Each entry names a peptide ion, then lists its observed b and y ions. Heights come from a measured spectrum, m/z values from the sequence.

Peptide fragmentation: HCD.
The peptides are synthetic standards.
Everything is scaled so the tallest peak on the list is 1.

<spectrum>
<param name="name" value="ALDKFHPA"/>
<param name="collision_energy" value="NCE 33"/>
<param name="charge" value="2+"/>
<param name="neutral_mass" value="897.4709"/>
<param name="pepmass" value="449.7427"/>
<masses>185.128 187.108 300.169 324.167 356.692 357.682 405.219 414.224 428.250 471.235 575.319 599.330 712.378 714.357 827.441</masses>
<heights>0.15 1.00 0.04 0.14 0.02 0.09 0.01 0.19 0.04 0.08 0.10 0.12 0.20 0.36 0.03</heights>
<ann>"b2" "y2" "y5^2" "y3" "b6^2" "y6^2" "b7^2" "y7^2" "b4" "y4" "b5" "y5" "b6" "y6" "y7"</ann>
</spectrum>

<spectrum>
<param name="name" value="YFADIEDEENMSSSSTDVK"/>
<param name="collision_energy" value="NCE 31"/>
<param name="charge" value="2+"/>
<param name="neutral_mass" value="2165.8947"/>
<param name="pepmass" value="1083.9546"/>
<masses>147.113 246.181 311.139 382.176 462.256 497.203 549.288 636.320 723.352 810.384 941.424 1055.467 1184.510 1313.553 1428.579 1557.622 1670.706 1785.733 1856.770</masses>
<heights>0.16 0.30 1.00 0.26 0.17 0.83 0.21 0.24 0.47 0.54 0.34 0.45 0.29 0.40 0.58 0.86 0.19 0.18 0.23</heights>
<ann>"y1" "y2" "b2" "b3" "y4" "b4" "y5" "y6" "y7" "y8" "y9" "y10" "y11" "y12" "y13" "y14" "y15" "y16" "y17"</ann>
</spectrum>

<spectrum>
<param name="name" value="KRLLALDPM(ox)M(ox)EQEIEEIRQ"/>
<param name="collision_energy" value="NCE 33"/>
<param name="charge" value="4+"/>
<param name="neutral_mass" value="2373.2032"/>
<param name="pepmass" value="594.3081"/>
<masses>147.076 285.203 291.708 303.178 348.250 352.207 394.219 401.219 405.763 416.262 444.233 454.290 486.920 511.371 527.807 529.934 545.304 582.409 601.325 665.846 674.347 695.493 729.876 787.431 794.397 810.520 850.939 916.473 1044.532 1054.608</masses>
<heights>0.12 0.02 0.03 0.20 0.05 0.06 0.04 0.06 0.29 0.33 0.13 0.09 0.02 0.04 0.31 0.03 0.42 0.05 0.17 0.18 1.00 0.07 0.16 0.30 0.26 0.38 0.03 0.14 0.02 0.01</heights>
<ann>"y1" "b2" "b5^2" "y2" "b6^2" "b9^3" "y6^2" "b10^3" "b7^2" "y3" "b11^3" "b8^2" "b12^3" "b4" "b9^2" "b13^3" "y4" "b5" "b10^2" "b11^2" "y5" "b6" "b12^2" "y6" "b13^2" "b7" "b14^2" "y7" "y8" "b9"</ann>
</spectrum>

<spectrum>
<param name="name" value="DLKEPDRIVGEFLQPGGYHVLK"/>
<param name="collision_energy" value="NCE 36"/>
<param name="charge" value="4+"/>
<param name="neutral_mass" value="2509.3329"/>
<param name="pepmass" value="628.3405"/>
<masses>147.113 229.118 248.666 260.197 357.213 358.708 359.265 418.223 420.236 427.722 435.745 486.256 496.324 533.798 562.309 583.309 626.830 629.851 643.351 659.388 700.364 716.409 756.906 773.430 820.936 854.437 870.483 967.521 998.542 1066.589</masses>
<heights>0.27 0.14 0.01 0.16 0.08 0.02 0.07 0.01 0.01 0.04 1.00 0.28 0.12 0.07 0.07 0.12 0.73 0.01 0.08 0.02 0.66 0.08 0.11 0.20 0.03 0.02 0.82 0.01 0.01 0.02</heights>
<ann>"y1" "b2" "y4^2" "y2" "b3" "y6^2" "y3" "b11^3" "y11^3" "b7^2" "y8^2" "b4" "y4" "b9^2" "b10^2" "b5" "b11^2" "y11^2" "y17^3" "y5" "b12^2" "y6" "b13^2" "y7" "b14^2" "b7" "y8" "b8" "y9" "b9"</ann>
</spectrum>

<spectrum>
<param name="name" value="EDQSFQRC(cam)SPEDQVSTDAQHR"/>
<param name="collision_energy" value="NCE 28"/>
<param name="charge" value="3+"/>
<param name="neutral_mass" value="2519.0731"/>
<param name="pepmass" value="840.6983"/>
<masses>175.119 256.140 312.178 364.178 373.135 407.694 440.236 457.228 460.167 511.274 521.257 569.733 578.771 607.236 618.259 626.300 682.780 691.818 727.348 735.334 740.294 804.323 814.380 853.857 891.396 893.400 897.373 913.449 957.430 1005.411 1030.964 1041.507 1051.426 1074.480 1138.458 1156.534 1235.511 1364.554 1382.630 1479.580</masses>
<heights>0.06 0.01 0.04 0.03 0.04 0.10 0.03 0.06 0.03 0.13 0.06 0.03 0.06 0.01 0.03 0.10 0.07 0.22 0.19 0.04 0.09 0.23 1.00 0.16 0.03 0.07 0.03 0.28 0.07 0.01 0.07 0.06 0.03 0.12 0.23 0.06 0.01 0.03 0.03 0.03</heights>
<ann>"y1" "y4^2" "y2" "y6^2" "b3" "y7^2" "y3" "y8^2" "b4" "y4" "y9^2" "b9^2" "y10^2" "b5" "b10^2" "y5" "b11^2" "y12^2" "y6" "y13^2" "b12^2" "b13^2" "y7" "b14^2" "b7" "y15^2" "b15^2" "y8" "y16^2" "b17^2" "y17^2" "y9" "b8" "y18^2" "b9" "y10" "b10" "b11" "y12" "b12"</ann>
</spectrum>

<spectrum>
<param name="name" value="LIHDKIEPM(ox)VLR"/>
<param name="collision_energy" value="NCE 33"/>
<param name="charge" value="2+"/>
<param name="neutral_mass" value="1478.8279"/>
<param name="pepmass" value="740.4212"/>
<masses>175.119 227.175 288.203 364.234 479.261 501.294 558.808 596.823 607.356 627.337 631.360 683.879 720.440 760.402 849.483 873.486 1001.581 1116.608 1253.667 1305.724</masses>
<heights>0.21 0.03 0.03 0.44 0.26 0.03 0.06 0.03 0.18 1.00 0.33 0.12 0.09 0.28 0.13 0.32 0.36 0.37 0.10 0.04</heights>
<ann>"y1" "b2" "y2" "b3" "b4" "y8^2" "y9^2" "b10^2" "b5" "y10^2" "y5" "y11^2" "b6" "y6" "b7" "y7" "y8" "y9" "y10" "b11"</ann>
</spectrum>

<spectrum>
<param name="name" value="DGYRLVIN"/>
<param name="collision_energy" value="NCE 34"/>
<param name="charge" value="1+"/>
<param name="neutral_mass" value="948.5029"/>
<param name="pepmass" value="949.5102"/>
<masses>133.061 246.145 336.119 492.220 605.304 614.398 704.373 777.462 817.457 834.483</masses>
<heights>0.03 0.04 0.09 0.26 0.09 0.02 0.23 0.02 0.87 1.00</heights>
<ann>"y1" "y2" "b3" "b4" "b5" "y5" "b6" "y6" "b7" "y7"</ann>
</spectrum>

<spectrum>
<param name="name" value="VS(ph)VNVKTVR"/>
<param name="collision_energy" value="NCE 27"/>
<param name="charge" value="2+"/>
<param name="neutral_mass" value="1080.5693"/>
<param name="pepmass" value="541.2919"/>
<masses>175.119 274.187 358.724 375.235 408.259 491.758 503.330 602.398 716.441 815.510</masses>
<heights>0.32 0.07 0.31 0.41 0.37 0.15 0.99 0.44 1.00 0.12</heights>
<ann>"y1" "y2" "y6^2" "y3" "y7^2" "y8^2" "y4" "y5" "y6" "y7"</ann>
</spectrum>

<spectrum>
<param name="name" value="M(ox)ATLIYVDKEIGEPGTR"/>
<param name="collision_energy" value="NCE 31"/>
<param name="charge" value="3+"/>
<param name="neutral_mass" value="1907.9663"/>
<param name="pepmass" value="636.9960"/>
<masses>175.119 215.624 219.080 276.167 320.127 333.188 430.241 433.212 493.767 546.296 551.280 559.283 590.800 600.815 616.305 682.346 709.359 729.389 738.888 795.430 845.954 858.432 881.473 923.454 986.527 1101.553 1180.592 1200.622 1363.685</masses>
<heights>0.08 0.07 0.70 0.02 0.16 0.04 0.99 0.09 0.12 0.04 0.16 0.10 0.03 0.18 1.00 0.56 0.02 0.58 0.39 0.22 0.37 0.53 0.12 0.02 0.17 0.32 0.02 0.13 0.14</heights>
<ann>"y1" "y4^2" "b2" "y2" "b3" "y3" "y4" "b4" "y9^2" "b5" "y10^2" "y5" "b10^2" "y11^2" "y6" "y12^2" "b6" "y7" "y13^2" "y14^2" "y15^2" "y8" "y16^2" "b8" "y9" "y10" "b10" "y11" "y12"</ann>
</spectrum>

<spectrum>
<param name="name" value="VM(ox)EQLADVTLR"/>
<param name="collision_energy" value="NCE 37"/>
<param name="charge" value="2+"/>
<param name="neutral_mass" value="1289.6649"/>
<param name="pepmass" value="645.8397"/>
<masses>175.119 247.111 288.203 376.154 389.251 488.319 504.212 603.346 617.296 674.383 787.467 915.526 1044.568 1191.604</masses>
<heights>0.40 0.56 0.11 0.19 0.23 1.00 0.07 0.41 0.01 0.92 0.76 0.44 0.95 0.01</heights>
<ann>"y1" "b2" "y2" "b3" "y3" "y4" "b4" "y5" "b5" "y6" "y7" "y8" "y9" "y10"</ann>
</spectrum>

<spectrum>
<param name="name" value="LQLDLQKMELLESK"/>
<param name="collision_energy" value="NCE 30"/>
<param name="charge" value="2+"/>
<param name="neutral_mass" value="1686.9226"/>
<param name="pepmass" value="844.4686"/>
<masses>147.113 234.145 242.150 355.234 363.187 470.261 476.271 550.294 583.345 589.356 606.836 609.842 663.378 667.355 711.404 718.398 723.897 771.416 787.927 849.439 970.539 977.534 1099.582 1105.592 1212.666 1218.676 1325.750 1333.703 1446.787 1454.792</masses>
<heights>0.15 0.64 1.00 0.16 0.22 0.31 0.20 0.08 0.10 0.16 0.03 0.03 0.03 0.19 0.12 0.12 0.49 0.02 0.25 0.31 0.07 0.35 0.14 0.26 0.11 0.24 0.11 0.31 0.40 0.11</heights>
<ann>"y1" "y2" "b2" "b3" "y3" "b4" "y4" "b9^2" "b5" "y5" "b10^2" "y10^2" "b11^2" "y11^2" "b6" "y6" "y12^2" "b13^2" "y13^2" "y7" "b8" "y8" "b9" "y9" "b10" "y10" "b11" "y11" "y12" "b12"</ann>
</spectrum>

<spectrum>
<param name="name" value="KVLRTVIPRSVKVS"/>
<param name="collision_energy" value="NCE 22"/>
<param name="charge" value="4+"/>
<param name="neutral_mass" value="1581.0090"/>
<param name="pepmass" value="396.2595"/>
<masses>106.050 452.289 454.308 459.973 485.312 492.996 625.409 689.456</masses>
<heights>0.15 0.46 0.15 0.15 1.00 0.15 0.08 0.08</heights>
<ann>"y1" "y12^3" "b8^2" "b12^3" "y13^3" "b13^3" "b11^2" "b12^2"</ann>
</spectrum>

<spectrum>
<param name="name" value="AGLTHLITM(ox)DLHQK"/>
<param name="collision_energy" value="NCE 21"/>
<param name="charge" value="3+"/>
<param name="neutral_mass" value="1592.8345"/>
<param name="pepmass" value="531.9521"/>
<masses>129.066 147.113 242.150 263.161 275.171 320.674 343.198 353.716 394.192 404.240 412.230 444.716 477.758 480.257 501.258 535.271 557.800 591.813 593.341 626.329 640.341 660.342 676.853 706.425 724.372 733.395 761.906 787.377 807.472 888.424 1001.508 1069.535</masses>
<heights>0.13 0.11 0.15 0.18 0.20 0.04 0.13 0.05 0.13 0.11 0.22 0.44 0.05 0.09 0.15 0.24 0.22 0.05 0.16 0.53 0.25 0.42 1.00 0.25 0.16 0.55 0.60 0.13 0.05 0.18 0.04 0.07</heights>
<ann>"b2" "y1" "b3" "y4^2" "y2" "y5^2" "b4" "b7^2" "y6^2" "b8^2" "y3" "y7^2" "b9^2" "b5" "y8^2" "b10^2" "y9^2" "b11^2" "b6" "y10^2" "y5" "b12^2" "y11^2" "b7" "b13^2" "y12^2" "y13^2" "y6" "b8" "y7" "y8" "b10"</ann>
</spectrum>

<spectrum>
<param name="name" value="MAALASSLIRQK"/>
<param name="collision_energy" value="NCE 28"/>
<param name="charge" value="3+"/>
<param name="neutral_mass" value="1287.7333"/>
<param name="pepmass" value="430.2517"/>
<masses>147.113 203.085 274.122 275.171 329.224 372.740 387.206 416.256 431.272 451.775 508.317 543.835 579.354 657.441 744.473 831.505 902.542 1015.626</masses>
<heights>0.04 0.32 0.15 0.02 0.03 0.06 0.01 0.21 0.13 0.50 0.45 0.98 1.00 0.12 0.18 0.34 0.33 0.03</heights>
<ann>"y1" "b2" "b3" "y2" "y5^2" "y6^2" "b4" "y7^2" "y3" "y8^2" "y9^2" "y10^2" "y11^2" "y5" "y6" "y7" "y8" "y9"</ann>
</spectrum>